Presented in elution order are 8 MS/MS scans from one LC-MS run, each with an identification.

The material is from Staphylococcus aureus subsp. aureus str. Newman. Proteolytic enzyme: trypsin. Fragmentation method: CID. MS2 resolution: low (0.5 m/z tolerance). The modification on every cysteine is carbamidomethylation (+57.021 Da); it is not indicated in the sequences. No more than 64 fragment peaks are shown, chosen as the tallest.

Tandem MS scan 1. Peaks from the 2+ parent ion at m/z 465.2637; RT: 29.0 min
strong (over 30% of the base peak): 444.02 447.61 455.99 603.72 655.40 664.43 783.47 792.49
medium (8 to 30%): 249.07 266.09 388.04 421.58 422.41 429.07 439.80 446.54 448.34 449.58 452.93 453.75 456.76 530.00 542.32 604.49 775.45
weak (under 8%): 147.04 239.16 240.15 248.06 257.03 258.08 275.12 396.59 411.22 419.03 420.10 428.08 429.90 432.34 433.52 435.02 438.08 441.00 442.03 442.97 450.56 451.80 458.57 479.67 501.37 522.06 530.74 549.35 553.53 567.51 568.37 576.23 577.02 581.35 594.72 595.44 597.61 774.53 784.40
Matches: {"HQYLLQK": 0.99}
PTMs: none; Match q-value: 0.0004
Peak assignments: 248.06 b2-H2O, 249.07 b2-NH3, 266.09 b2, 275.12 y2, 411.22 b3-H2O, 429.07 b3, 455.99 parent-H2O²⁺, 501.37 y4, 542.32 b4, 655.40 b5, 664.43 y5, 775.45 y6-NH3, 783.47 b6, 784.40 b6+i, 792.49 y6

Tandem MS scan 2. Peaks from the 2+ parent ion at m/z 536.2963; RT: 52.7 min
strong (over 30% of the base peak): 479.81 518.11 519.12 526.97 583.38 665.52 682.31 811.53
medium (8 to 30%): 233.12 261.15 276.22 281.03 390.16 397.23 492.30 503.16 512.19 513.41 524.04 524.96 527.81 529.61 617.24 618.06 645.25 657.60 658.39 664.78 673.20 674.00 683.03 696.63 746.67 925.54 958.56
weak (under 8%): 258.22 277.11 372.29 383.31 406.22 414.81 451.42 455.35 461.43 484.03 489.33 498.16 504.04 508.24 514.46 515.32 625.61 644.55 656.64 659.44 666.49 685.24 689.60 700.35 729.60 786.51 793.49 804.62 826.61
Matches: {"IFEVAEHVK": 0.99}
PTMs: none; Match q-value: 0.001
Peak assignments: 233.12 a2, 261.15 b2, 372.29 b3-H2O, 383.31 y3, 390.16 b3, 406.22 y7²⁺, 479.81 y8²⁺, 489.33 b4, 512.19 y4, 526.97 parent-H2O²⁺, 583.38 y5, 682.31 y6, 793.49 y7-H2O, 811.53 y7, 925.54 b8, 958.56 y8

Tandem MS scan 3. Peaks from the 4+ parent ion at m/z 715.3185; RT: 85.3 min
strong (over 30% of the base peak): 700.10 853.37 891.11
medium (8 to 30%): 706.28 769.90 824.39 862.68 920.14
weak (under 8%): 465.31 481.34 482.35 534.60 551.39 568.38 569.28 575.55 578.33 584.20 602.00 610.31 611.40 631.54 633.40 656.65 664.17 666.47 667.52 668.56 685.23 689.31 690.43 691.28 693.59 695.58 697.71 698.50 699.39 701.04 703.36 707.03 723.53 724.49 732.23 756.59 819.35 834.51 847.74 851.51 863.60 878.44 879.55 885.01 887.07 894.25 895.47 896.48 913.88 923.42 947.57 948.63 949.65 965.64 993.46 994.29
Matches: {"TSLSYIAHFDPDAENESDENRYER": 0.98}
PTMs: none; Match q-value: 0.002
Peak assignments: 769.90 y19³⁺, 824.39 y20³⁺, 853.37 y21³⁺, 862.68 y14²⁺, 891.11 y22³⁺, 920.14 y15²⁺, 993.46 y16²⁺

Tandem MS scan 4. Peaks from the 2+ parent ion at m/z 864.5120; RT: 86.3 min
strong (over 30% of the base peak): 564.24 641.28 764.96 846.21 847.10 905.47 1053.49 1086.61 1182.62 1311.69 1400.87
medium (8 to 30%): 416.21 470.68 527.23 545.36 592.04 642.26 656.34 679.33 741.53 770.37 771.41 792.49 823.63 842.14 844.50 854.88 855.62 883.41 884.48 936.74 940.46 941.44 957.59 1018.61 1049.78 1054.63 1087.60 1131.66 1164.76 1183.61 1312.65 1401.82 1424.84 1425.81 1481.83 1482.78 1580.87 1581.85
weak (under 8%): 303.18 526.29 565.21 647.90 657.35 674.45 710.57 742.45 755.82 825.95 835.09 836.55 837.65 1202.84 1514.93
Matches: {"AKKPTALIILDGFANR": 0.99}
PTMs: none; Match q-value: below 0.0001
Peak assignments: 526.29 b5, 564.24 y5, 565.21 y5+i, 679.33 y6, 710.57 b7, 764.96 y14²⁺, 792.49 y7, 823.63 b8, 855.62 parent-H2O²⁺, 905.47 y8, 936.74 b9, 1018.61 y9, 1049.78 b10, 1131.66 y10, 1164.76 b11, 1202.84 y11, 1400.87 y13, 1401.82 y13+i

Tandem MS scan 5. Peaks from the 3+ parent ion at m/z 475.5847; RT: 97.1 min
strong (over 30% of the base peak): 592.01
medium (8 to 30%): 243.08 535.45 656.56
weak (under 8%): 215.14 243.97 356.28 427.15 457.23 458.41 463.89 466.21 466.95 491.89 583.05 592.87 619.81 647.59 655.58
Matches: {"IELSEVEHALER": 0.90}
PTMs: none; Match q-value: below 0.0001
Peak assignments: 215.14 a2, 243.08 b2, 356.28 b3, 535.45 y9²⁺, 583.05 y10-H2O²⁺, 592.01 y10²⁺, 656.56 y11²⁺

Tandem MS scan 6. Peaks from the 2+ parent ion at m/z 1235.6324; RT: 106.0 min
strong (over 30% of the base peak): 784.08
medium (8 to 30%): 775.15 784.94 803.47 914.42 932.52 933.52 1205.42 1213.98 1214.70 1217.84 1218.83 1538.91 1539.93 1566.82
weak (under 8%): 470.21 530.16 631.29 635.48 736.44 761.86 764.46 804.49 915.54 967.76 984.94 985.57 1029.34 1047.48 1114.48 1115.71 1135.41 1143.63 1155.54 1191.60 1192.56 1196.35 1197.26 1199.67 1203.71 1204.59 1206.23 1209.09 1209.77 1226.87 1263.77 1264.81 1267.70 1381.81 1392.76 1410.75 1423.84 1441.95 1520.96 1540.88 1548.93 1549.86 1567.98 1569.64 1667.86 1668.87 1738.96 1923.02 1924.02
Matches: {"ALGIFTVSDHILRDEATTPEER": 0.99}
PTMs: none; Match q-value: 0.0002
Peak assignments: 530.16 y4, 631.29 y5, 775.15 y13-H2O²⁺, 784.08 y13²⁺, 803.47 y7, 804.49 y7+i, 914.42 y8-H2O, 932.52 y8, 933.52 y8+i, 984.94 y17²⁺, 1047.48 y9, 1143.63 y20²⁺, 1203.71 y10, 1226.87 parent-H2O²⁺, 1267.70 b12, 1423.84 b13, 1520.96 b14-H2O, 1538.91 b14, 1539.93 b14+i, 1548.93 y13-H2O, 1549.86 y13-NH3, 1566.82 y13, 1567.98 y13+i, 1667.86 b15, 1738.96 b16, 1923.02 b18-H2O, 1924.02 b18-NH3

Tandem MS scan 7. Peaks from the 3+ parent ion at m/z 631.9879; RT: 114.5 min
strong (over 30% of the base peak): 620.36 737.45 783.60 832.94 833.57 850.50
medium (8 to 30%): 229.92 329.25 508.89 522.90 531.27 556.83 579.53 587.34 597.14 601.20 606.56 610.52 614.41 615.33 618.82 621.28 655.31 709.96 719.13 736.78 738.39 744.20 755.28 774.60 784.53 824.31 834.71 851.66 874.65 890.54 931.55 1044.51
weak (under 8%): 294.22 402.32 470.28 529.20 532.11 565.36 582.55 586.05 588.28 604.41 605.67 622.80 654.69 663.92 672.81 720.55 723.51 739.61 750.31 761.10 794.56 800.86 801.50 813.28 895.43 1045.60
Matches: {"NDVEETKDIITDNLFK": 0.99}
PTMs: none; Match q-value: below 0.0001
Peak assignments: 294.22 y2, 329.25 b3, 522.90 b9²⁺ or y13³⁺, 579.53 b10²⁺, 587.34 b5, 654.69 y11²⁺, 709.96 y12-H2O²⁺, 719.13 y12²⁺, 737.45 y6, 738.39 y6+i, 774.60 y13-H2O²⁺, 783.60 y13²⁺, 800.86 b14²⁺, 832.94 y14²⁺, 850.50 y7, 851.66 y7+i, 874.65 b15²⁺, 890.54 y15²⁺, 931.55 b8, 1044.51 b9, 1045.60 b9+i

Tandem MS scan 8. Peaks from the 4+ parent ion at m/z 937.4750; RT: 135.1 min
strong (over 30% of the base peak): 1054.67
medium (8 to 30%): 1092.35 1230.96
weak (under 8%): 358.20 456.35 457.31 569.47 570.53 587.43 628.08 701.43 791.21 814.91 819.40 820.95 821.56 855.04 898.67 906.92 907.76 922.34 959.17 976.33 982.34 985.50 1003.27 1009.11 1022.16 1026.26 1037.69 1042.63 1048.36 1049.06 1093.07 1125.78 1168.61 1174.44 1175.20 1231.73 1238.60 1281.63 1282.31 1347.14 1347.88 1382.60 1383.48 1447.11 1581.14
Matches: {"QVFVIPGNEAMTPIAEVHTEISEPDHQAILDFAK": 0.90}
PTMs: none; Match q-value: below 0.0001
Peak assignments: 456.35 b4-H2O, 457.31 b4-NH3, 569.47 b5-H2O, 570.53 b5-H2O+i, 820.95 y22³⁺, 976.33 y17²⁺, 1042.63 y9, 1054.67 y29³⁺, 1092.35 y30³⁺, 1125.78 y20²⁺, 1168.61 b11-H2O, 1230.96 y22²⁺, 1281.63 y23²⁺, 1347.14 y24²⁺